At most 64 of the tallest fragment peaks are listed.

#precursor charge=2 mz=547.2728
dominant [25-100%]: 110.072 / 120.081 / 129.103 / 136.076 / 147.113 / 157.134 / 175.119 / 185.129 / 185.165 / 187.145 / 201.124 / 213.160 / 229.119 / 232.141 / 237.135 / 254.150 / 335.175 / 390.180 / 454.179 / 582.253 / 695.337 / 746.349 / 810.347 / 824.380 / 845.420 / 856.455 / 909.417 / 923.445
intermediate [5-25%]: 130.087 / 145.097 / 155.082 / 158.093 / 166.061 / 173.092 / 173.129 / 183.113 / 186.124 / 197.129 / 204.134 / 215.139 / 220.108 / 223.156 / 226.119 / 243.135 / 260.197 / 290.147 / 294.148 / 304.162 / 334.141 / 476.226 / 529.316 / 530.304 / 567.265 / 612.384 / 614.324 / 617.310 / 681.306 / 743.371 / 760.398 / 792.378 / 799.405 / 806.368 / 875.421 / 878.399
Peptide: ALVENLC(cam)M(ox)K (secure)
PTMs: carbamidomethylation on C7 and oxidation on M8
Molecular formula: C45H80N12O15S2
Theoretical neutral mass: 1092.5308 Da
Intensity explained: 30%
Order taken from the database: A1-L2
Peak assignments:
147.11  y1 +K
294.15  y2 +M(ox)
454.18  y3 +C(cam)
567.27  y4 +L
681.31  y5 +N
810.35  y6 +E
909.42  y7 +V
185.13  b2 +AL
129.10  y1-18
130.09  y1-17
390.18  y3-64
617.31  y5-64
746.35  y6-64
845.42  y7-64
157.13  a2
Apparently also in the isolation window: ATVELYEDR (2+), giving b2 173.09, y1 175.12, y2 290.15, y4 582.25, y5 695.34, y6 824.38, y7 923.45

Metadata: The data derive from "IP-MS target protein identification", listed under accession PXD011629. Experimental condition: material: SDS-PAGE gel band of immunoprecipitate; treatment: immunoprecipitation with monoclonal antibody; extract: antibody pull-down, in-gel digest. Digest: trypsin. The fragments were produced by HCD.